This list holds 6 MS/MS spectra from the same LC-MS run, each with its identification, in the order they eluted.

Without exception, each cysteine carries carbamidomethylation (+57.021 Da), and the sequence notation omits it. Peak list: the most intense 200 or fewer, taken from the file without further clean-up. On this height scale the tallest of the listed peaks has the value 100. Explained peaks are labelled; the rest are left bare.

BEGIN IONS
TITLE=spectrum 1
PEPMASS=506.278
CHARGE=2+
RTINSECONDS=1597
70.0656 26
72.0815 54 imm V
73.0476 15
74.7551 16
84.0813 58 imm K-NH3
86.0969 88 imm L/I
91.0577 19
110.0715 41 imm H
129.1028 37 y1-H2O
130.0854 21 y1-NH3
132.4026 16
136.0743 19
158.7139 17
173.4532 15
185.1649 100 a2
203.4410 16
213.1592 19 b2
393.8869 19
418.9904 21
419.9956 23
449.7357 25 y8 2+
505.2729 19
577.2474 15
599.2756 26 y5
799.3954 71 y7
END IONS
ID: LVSIEEHGK 90%
Bond coverage: 3 of 8
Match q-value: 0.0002

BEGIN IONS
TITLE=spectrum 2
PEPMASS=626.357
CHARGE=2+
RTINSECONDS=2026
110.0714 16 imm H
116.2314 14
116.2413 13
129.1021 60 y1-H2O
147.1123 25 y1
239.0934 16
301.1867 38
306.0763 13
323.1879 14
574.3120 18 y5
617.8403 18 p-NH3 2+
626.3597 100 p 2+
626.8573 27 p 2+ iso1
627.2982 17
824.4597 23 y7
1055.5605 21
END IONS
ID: KEGLHILENAK 90%
Bond coverage: 3 of 10
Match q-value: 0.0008

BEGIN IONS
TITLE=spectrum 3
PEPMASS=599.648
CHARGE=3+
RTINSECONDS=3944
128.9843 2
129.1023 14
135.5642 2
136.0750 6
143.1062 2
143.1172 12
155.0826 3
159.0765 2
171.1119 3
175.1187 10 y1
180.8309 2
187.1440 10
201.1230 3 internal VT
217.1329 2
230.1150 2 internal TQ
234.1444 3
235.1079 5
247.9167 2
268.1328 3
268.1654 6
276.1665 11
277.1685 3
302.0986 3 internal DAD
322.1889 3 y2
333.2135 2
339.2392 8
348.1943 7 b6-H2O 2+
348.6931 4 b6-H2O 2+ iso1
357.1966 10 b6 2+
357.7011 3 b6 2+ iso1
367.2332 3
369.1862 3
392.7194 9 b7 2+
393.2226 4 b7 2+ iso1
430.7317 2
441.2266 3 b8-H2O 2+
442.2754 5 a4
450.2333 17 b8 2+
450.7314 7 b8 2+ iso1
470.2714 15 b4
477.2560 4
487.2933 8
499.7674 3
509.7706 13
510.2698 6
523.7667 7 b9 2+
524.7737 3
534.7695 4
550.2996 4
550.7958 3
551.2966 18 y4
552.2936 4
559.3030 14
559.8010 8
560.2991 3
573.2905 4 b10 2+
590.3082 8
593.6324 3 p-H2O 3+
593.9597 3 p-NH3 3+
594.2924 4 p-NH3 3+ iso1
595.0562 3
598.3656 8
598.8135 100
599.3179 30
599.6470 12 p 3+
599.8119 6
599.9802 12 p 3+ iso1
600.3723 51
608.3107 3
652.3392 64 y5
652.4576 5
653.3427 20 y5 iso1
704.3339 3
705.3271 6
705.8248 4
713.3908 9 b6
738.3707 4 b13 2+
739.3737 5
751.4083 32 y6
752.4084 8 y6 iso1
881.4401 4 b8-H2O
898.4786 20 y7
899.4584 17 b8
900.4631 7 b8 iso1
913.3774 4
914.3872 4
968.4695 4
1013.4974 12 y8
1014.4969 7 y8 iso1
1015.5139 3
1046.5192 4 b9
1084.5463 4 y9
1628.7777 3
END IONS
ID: REALKDADFVTTQFR 99%
Bond coverage: 9 of 14
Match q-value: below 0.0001

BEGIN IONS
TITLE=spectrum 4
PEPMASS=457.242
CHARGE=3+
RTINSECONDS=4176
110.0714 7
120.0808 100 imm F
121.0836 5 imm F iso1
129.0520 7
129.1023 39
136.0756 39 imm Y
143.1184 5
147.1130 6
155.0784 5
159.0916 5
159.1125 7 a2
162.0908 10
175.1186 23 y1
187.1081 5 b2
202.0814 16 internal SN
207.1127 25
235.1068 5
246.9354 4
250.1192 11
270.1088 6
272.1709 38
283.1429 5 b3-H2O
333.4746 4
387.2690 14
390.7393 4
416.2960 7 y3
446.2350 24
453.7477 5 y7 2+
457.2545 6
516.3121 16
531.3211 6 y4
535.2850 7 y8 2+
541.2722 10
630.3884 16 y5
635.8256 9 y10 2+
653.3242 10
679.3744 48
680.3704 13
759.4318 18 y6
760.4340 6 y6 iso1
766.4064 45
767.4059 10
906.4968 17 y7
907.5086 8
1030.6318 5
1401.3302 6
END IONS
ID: VSNYFEVDKLR 99%
Bond coverage: 9 of 10
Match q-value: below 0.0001
Probable co-eluting peptide: FSYEIVR, 2+, precursor 457.24. Ions: 235.1068 b2, 387.2690 y3, 516.3121 y4, 679.3744 y5, 766.4064 y6

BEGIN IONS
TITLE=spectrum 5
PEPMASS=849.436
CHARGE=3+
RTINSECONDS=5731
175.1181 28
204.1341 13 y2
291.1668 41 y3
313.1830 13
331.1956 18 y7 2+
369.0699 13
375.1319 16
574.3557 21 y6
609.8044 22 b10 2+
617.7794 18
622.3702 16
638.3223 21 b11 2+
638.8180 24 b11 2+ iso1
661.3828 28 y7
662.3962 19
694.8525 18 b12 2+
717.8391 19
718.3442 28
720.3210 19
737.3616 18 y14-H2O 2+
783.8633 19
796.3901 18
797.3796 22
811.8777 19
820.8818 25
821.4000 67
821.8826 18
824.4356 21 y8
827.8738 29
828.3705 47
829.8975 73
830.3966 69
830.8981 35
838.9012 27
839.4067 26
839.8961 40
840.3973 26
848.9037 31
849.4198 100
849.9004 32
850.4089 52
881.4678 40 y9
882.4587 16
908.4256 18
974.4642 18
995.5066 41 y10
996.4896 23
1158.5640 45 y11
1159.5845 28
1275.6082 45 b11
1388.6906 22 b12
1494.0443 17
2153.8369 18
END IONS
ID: KAIYHDVEVYGIYNGYSGLISGK 90%
Bond coverage: 10 of 22
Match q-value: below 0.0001

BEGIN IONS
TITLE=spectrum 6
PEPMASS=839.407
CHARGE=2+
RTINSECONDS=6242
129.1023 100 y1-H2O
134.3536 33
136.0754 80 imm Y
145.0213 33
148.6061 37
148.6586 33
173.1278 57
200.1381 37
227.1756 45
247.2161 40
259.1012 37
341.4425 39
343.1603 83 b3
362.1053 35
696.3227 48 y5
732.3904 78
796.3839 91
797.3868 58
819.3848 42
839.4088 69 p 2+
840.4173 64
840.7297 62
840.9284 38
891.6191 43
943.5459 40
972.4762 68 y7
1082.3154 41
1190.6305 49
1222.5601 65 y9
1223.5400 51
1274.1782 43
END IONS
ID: IDNLSYYIEQEYK 90%
Bond coverage: 4 of 12
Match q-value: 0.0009

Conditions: Sample origin: Bacillus atrophaeus ATCC 9372. Shotgun proteomics was used to catalogue the proteome of Bacillus atrophaeus spores, a biological indicator used to test decontamination procedures. Four spore protein samples were analysed. The proteins underwent trypsin digestion. Instrument: Q Exactive HF.